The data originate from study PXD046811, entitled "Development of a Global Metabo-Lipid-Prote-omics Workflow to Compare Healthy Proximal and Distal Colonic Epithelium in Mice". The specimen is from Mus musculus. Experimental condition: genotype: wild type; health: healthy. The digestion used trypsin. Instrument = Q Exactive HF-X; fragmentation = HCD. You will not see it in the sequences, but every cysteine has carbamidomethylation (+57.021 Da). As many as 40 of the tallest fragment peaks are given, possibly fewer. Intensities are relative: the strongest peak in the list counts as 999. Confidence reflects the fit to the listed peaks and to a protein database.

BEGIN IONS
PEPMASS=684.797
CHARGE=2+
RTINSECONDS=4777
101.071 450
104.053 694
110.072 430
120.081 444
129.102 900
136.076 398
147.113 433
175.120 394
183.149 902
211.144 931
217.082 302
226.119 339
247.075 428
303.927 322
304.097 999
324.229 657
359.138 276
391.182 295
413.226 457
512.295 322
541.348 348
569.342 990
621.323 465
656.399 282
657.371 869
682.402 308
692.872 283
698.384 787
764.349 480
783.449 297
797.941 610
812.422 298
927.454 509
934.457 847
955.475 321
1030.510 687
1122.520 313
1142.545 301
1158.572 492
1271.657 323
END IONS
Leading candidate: MDGMGIEMIDEK (confident)
Elemental formula: C55H93N13O21S3; Monoisotopic mass: 1367.5771 Da; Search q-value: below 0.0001; Source protein: Laminin subunit alpha-2 (Lama2, Q60675); Protein positions: 2981-2992; Protein's organism: Mus musculus; Residues whose order the peaks leave open: M1-D2, G5-I6, E7-I9, D10-E11
Fragment ions: 304.097 -> b3, 129.102 -> y1-H2O, 934.457 -> y8, 104.053 -> Imm-M, 764.349 -> y6, 147.113 -> y1, 247.075 -> b2, 1122.520 -> y10, 391.182 -> y3